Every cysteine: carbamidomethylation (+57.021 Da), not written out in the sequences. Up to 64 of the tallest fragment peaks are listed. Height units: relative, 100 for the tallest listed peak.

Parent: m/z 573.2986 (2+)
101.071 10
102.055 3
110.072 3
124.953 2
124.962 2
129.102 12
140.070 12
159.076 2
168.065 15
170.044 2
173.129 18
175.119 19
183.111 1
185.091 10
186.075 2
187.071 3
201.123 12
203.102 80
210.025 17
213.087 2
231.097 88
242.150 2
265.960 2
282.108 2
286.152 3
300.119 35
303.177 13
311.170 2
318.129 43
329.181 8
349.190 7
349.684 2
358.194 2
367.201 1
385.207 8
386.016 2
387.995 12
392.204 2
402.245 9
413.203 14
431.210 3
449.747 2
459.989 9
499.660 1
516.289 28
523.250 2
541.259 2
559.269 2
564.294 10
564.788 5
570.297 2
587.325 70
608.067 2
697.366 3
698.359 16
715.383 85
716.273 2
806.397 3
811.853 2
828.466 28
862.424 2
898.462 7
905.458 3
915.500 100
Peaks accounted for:
| m/z | ion |
|---|---|
| 175.119 | y1 |
| 303.177 | y2 |
| 402.245 | y3 |
| 516.289 | y4 |
| 587.325 | y5 |
| 715.383 | y6 |
| 358.194 | y6(2+) |
| 828.466 | y7 |
| 915.500 | y8 |
| 231.097 | b2 |
| 318.129 | b3 |
| 431.210 | b4 |
| 559.269 | b5 |
| 286.152 | y2-NH3 |
| 570.297 | y5-NH3 |
| 698.359 | y6-NH3 |
| 349.684 | y6-NH3(2+) |
| 213.087 | b2-H2O |
| 300.119 | b3-H2O |
| 413.203 | b4-H2O |
| 541.259 | b5-H2O |
| 203.102 | a2 |
| 564.294 | prec-H2O(2+) |
| 564.788 | prec-NH3(2+) |
| 173.129 | internal-SL-CO |
| 183.111 | internal-SL-H2O |
| 201.123 | internal-SL |
| 242.150 | internal-LQ |
| 311.170 | internal-SLQ-H2O |
| 329.181 | internal-SLQ |
| 101.071 | Imm-Q |
| 102.055 | Imm-E |
Likeliest peptide: TESLQANVQR
Confidence in the match: confident, 99%
Molecular formula: C46H80N16O18; Calculated mass: 1144.5836 Da; Error: -0.9 ppm; Share of listed intensity explained: 82%; Cleavages seen: 8 of 9; From protein: Large ribosomal subunit protein eL13 (RPL13, P26373); Neutral mass: 1144.583 Da

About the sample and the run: This sample is of Homo sapiens origin. Experimental condition: strain: HUVEC; material: endothelial cell lysate immunoprecipitate; genotype: p130Cas 15F mutant overexpression; treatment: VEGF; time: 30 min; extract: p130Cas IP; method: nanoLC-MS/MS Q Exactive, label-free DDA. The fragments were produced by HCD.